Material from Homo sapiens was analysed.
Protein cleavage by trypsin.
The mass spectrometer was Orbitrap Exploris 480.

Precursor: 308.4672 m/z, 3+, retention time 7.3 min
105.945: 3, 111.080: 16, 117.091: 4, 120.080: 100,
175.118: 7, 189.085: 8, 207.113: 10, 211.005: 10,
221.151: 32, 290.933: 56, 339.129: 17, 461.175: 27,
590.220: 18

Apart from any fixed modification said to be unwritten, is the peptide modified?
Affirmative: methylthio (MMTS) blocking on C6.

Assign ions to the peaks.
y1: 175.118
y3: 461.175
y4: 590.220
y5++: 339.129
imm F: 120.080

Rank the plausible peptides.
VFSEHC(+45.99)R (99%)

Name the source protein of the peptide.
Mucin-5B (MUC5B, Q9HC84), residues 102 to 108.

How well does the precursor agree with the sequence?
The m/z calculates to 308.4669, so the error is +0.9 ppm.

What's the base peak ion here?
Peak at m/z 120.080, assigned imm F: the immonium ion of phenylalanine.

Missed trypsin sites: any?
Missed cleavages: none.